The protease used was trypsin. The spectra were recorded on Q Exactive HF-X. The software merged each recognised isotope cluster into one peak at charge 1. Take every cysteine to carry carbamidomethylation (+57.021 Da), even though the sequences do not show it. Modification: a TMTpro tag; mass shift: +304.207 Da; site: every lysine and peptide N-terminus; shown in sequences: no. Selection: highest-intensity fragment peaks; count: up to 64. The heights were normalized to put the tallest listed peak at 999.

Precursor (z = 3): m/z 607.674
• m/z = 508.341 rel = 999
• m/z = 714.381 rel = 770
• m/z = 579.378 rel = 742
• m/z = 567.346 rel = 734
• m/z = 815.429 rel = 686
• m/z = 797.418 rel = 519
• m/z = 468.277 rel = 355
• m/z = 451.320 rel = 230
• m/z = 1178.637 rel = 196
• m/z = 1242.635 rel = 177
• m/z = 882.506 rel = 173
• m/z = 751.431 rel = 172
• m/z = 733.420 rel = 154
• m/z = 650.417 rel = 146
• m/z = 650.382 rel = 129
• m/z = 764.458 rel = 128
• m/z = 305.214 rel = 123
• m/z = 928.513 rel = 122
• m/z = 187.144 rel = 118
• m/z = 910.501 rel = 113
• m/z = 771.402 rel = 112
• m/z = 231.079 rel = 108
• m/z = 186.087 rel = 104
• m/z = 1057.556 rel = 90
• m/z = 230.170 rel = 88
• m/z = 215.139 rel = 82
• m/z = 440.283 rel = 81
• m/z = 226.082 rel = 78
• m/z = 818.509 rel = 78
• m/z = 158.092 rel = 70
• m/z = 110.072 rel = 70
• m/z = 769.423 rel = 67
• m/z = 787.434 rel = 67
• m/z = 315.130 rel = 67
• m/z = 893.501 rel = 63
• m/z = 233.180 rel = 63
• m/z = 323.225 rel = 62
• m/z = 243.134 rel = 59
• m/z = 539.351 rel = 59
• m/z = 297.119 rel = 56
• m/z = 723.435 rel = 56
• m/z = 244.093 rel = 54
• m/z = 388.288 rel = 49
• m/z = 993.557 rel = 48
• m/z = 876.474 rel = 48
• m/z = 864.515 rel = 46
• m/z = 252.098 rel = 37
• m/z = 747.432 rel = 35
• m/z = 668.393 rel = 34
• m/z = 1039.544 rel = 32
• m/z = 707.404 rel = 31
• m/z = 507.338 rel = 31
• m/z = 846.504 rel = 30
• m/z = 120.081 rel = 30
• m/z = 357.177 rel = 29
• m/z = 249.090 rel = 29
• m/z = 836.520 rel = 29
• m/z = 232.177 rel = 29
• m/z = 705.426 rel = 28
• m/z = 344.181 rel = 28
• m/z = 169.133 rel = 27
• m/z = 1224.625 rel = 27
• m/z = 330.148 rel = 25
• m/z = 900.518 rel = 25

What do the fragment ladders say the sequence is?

The uncharged mass of the precursor at m/z 607.674 (3+) is 1820.000 Da.

y ladder, starting at 19.018 for water plus a proton, read from the C-terminus:
y1 451.320: +432.302 = K(+304.21)
y2 508.341: +57.021 = G
y3 579.378: +71.037 = A
y4 650.417: +71.039 = A
y5 764.458: +114.041 = N
y6 893.501: +129.043 = E
From the last y ion to the intact peptide (MH+): 927.51 = an unread stretch

b ions, from the N-terminus, starting at a proton (1.007):
b1 468.277: +467.270 = Y with the terminal +304.21
b2 567.346: +99.069 = V
b3 714.381: +147.035 = M(+15.99)
b4 815.429: +101.048 = T
b5 928.513: +113.084 = L/I
b6 1057.556: +129.043 = E
b8 1242.635: +185.079 = a gap that may be A + N, or G + Q (this step gives no order)
(MH+ - H2O) less the final b ion: 560.36 = a gap that may be K(+304.21) + Q (this step gives no order)

The match is YVM(+15.99)TLENAAGK (calculated mass 1820.000 Da). Caveat: nothing in these steps tells L from I.

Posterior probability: 0.99
Assignments: 158.09: internal NA-CO; 186.09: internal NA; 187.14: internal TL-CO; 215.14: internal TL; 226.08: internal EN-H2O; 231.08: internal M(+15.99)T-H2O; 243.13: internal LE; 244.09: internal EN; 249.09: internal M(+15.99)T; 297.12: internal ENA-H2O; 305.21: whole tag; 315.13: internal ENA; 344.18: internal TLE; 357.18: internal LEN; 440.28: a1; 451.32: y1; 468.28: b1; 508.34: y2; 539.35: a2; 567.35: b2; 579.38: y3; 650.38: b3-CH4SO; 650.42: y4; 714.38: b3; 747.43: y5-NH3; 751.43: b4-CH4SO; 764.46: y5; 787.43: a4; 797.42: b4-H2O; 815.43: b4; 864.52: b5-CH4SO; 876.47: y6-NH3; 893.50: y6; 900.52: a5; 910.50: b5-H2O; 928.51: b5; 993.56: b6-CH4SO; 1039.54: b6-H2O; 1057.56: b6; 1178.64: b8-CH4SO; 1224.63: b8-H2O; 1242.64: b8